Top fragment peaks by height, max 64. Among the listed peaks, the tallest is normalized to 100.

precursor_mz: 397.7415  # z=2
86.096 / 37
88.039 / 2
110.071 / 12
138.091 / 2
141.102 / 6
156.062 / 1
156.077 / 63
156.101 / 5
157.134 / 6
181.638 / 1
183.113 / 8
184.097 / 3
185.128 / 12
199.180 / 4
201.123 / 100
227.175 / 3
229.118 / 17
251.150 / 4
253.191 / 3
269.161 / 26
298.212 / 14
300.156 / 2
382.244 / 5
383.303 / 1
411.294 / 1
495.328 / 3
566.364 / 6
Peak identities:
mz,ion
86.096,imm L/I
88.039,a1
110.071,imm H
156.077,y1
157.134,int. LA-CO
185.128,int. LA
199.180,int. LL-CO
201.123,a2
227.175,int. LL
229.118,b2
251.150,y2-H2O
269.161,y2
298.212,int. LAL
300.156,b3
382.244,y3
411.294,int. LALL
495.328,y4
566.364,y5
Peptide matches:
1. DLALLIH [about even]
2. DLALIIH [about even]
Leucine and isoleucine cannot be told apart here.

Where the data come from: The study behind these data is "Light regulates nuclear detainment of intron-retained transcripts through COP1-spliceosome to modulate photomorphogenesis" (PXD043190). Sample organism: Arabidopsis thaliana. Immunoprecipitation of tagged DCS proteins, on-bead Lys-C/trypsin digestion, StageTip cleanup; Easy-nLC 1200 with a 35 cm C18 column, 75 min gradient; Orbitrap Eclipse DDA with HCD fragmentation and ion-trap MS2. Sample details: genotype: DCS2 overexpression (YFP tag); treatment: immunoprecipitation bait DCS2 (YFP tag). The sample was digested using trypsin. Ions fragmented via HCD.